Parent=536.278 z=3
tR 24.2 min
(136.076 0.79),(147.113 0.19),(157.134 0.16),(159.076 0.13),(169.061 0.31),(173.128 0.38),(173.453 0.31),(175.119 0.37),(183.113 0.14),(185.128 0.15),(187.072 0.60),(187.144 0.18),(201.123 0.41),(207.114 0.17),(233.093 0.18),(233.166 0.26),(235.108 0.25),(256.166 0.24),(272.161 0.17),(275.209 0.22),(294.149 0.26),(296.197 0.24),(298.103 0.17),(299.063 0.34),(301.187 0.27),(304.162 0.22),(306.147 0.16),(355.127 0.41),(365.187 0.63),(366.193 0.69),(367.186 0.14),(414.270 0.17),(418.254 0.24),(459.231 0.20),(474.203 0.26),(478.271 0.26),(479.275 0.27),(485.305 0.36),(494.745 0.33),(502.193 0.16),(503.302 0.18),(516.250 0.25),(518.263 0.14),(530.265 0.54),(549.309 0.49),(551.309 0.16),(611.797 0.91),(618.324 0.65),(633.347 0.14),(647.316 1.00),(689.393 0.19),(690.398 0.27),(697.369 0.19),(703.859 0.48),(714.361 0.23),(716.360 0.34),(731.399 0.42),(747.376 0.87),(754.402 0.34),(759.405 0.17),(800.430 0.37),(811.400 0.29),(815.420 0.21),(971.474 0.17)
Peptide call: ISLAYAAGEPTDSRR 0.99
PTMs: none | Formula: C68H111N21O24 | Explained intensity: 41% | Cleavages seen: 10 of 14 | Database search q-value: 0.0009 | Organism: Fusobacterium nucleatum
Ion assignments: Imm-Y 136.08 | a2 173.13 | y1 175.12 | b2-H2O 183.11 | b2 201.12 | SLA internal 272.16 | b3-H2O 296.20 | AYA internal 306.15 | y6 2+ 366.19 | y3 418.25 | y8 2+ 459.23 | y9 2+ 494.75 | y4-NH3 516.25 | y10 2+ 530.27 | y11 2+ 611.80 | y12 2+ 647.32 | y13 2+ 703.86 | y6-NH3 714.36 | y14 2+ 747.38

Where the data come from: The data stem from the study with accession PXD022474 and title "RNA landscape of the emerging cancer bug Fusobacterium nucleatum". The sample was prepared from Fusobacterium nucleatum subsp. nucleatum ATCC 23726. Sample details: strain: ATCC 23726. Proteins were subjected to digestion with trypsin. Acquisition: HCD on Orbitrap Fusion.